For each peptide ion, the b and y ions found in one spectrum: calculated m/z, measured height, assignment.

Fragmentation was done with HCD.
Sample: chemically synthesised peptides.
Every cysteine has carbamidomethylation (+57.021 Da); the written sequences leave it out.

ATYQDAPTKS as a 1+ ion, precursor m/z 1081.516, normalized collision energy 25
<pre>
m/z 234.145, Int. 8 (y2)
m/z 335.193, Int. 2 (y3)
m/z 432.245, Int. 100 (y4)
m/z 464.214, Int. 3 (b4)
m/z 503.282, Int. 49 (y5)
m/z 579.241, Int. 9 (b5)
m/z 618.309, Int. 17 (y6)
m/z 650.278, Int. 22 (b6)
m/z 746.368, Int. 6 (y7)
m/z 747.331, Int. 3 (b7)
m/z 848.378, Int. 5 (b8)
m/z 909.431, Int. 11 (y8)
m/z 976.473, Int. 10 (b9)
m/z 1010.479, Int. 1 (y9)
</pre>

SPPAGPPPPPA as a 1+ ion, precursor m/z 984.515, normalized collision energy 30
<pre>
m/z 284.160, Int. 26 (y3)
m/z 381.213, Int. 72 (y4)
m/z 478.266, Int. 100 (y5)
m/z 507.256, Int. 16 (b6)
m/z 575.319, Int. 90 (y6)
m/z 604.309, Int. 43 (b7)
m/z 701.362, Int. 18 (b8)
m/z 800.430, Int. 21 (y9)
m/z 897.483, Int. 31 (y10)
</pre>

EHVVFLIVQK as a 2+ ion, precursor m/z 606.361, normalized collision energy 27
<pre>
m/z 147.113, Int. 13 (y1)
m/z 267.109, Int. 100 (b2)
m/z 275.171, Int. 23 (y2)
m/z 366.177, Int. 72 (b3)
m/z 374.240, Int. 27 (y3)
m/z 419.745, Int. 1 (b7 2+)
m/z 465.246, Int. 16 (b4)
m/z 473.310, Int. 8 (y8 2+)
m/z 487.324, Int. 16 (y4)
m/z 541.840, Int. 34 (y9 2+)
m/z 600.408, Int. 21 (y5)
m/z 612.314, Int. 9 (b5)
m/z 725.398, Int. 21 (b6)
m/z 747.476, Int. 67 (y6)
m/z 838.482, Int. 24 (b7)
m/z 846.545, Int. 94 (y7)
m/z 937.551, Int. 13 (b8)
m/z 945.613, Int. 88 (y8)
m/z 1065.609, Int. 1 (b9)
</pre>

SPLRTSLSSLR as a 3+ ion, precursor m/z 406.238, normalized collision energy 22
<pre>
m/z 175.119, Int. 1 (y1)
m/z 185.092, Int. 10 (b2)
m/z 227.642, Int. 3 (b4 2+)
m/z 231.637, Int. 8 (y4 2+)
m/z 278.166, Int. 4 (b5 2+)
m/z 288.179, Int. 3 (y5 2+)
m/z 321.682, Int. 13 (b6 2+)
m/z 375.235, Int. 17 (y3)
m/z 378.224, Int. 12 (b7 2+)
m/z 421.740, Int. 4 (b8 2+)
m/z 454.277, Int. 1 (b4)
m/z 460.270, Int. 12 (y8 2+)
m/z 462.267, Int. 65 (y4)
m/z 516.812, Int. 100 (y9 2+)
m/z 521.798, Int. 3 (b10 2+)
m/z 555.325, Int. 3 (b5)
m/z 565.338, Int. 45 (y10 2+)
m/z 575.351, Int. 12 (y5)
m/z 642.357, Int. 19 (b6)
m/z 662.383, Int. 3 (y6)
m/z 755.441, Int. 9 (b7)
</pre>

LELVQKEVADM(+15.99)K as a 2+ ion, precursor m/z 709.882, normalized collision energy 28
<pre>
m/z 147.113, Int. 12 (y1)
m/z 243.134, Int. 83 (b2)
m/z 294.148, Int. 100 (y2)
m/z 356.218, Int. 73 (b3)
m/z 409.175, Int. 17 (y3)
m/z 455.286, Int. 21 (b4)
m/z 480.212, Int. 23 (y4)
m/z 482.742, Int. 5 (y8 2+)
m/z 532.276, Int. 20 (y9 2+)
m/z 563.311, Int. 5 (b10 2+)
m/z 579.281, Int. 14 (y5)
m/z 583.345, Int. 11 (b5)
m/z 588.818, Int. 95 (y10 2+)
m/z 653.340, Int. 26 (y11 2+)
m/z 708.323, Int. 28 (y6)
m/z 711.440, Int. 4 (b6)
m/z 836.418, Int. 37 (y7)
m/z 840.483, Int. 14 (b7)
m/z 939.551, Int. 22 (b8)
m/z 964.477, Int. 47 (y8)
m/z 1010.588, Int. 11 (b9)
m/z 1063.545, Int. 31 (y9)
m/z 1125.615, Int. 63 (b10)
m/z 1176.629, Int. 15 (y10)
m/z 1272.650, Int. 4 (b11)
</pre>